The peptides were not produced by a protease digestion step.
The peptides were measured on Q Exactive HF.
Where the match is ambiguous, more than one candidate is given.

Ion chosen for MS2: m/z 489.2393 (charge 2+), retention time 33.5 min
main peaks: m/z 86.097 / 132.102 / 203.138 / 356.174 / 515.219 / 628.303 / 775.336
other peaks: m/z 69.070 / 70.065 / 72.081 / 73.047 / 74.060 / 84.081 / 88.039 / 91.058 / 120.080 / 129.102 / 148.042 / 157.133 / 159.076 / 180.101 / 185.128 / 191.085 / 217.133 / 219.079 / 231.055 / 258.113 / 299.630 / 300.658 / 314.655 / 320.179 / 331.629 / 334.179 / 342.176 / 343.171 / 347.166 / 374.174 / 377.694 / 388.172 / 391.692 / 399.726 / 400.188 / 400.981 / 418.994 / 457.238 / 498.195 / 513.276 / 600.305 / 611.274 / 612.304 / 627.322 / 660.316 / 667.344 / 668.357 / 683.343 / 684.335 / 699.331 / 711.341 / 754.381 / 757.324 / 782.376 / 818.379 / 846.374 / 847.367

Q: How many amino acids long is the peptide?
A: 9 residues.

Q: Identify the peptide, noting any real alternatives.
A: DARGDIM(ox)AI
Confidence in the match: confident
Close rivals: n/a

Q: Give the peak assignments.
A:
86.10 immonium L/I
88.04 a1
132.10 y1
159.08 a2
185.13 y2-H2O
191.09 int M(ox)A-CO
203.14 y2
219.08 int M(ox)A
258.11 b5++
314.66 b6++
343.17 b3
388.17 b7++
400.19 b4
457.24 prec-CH4SO++
498.20 b5-NH3
515.22 b5
600.31 a6
611.27 b6-NH3
628.30 b6
711.34 b7-CH4SO
757.32 b7-H2O
775.34 b7
782.38 b8-CH4SO
818.38 a8
846.37 b8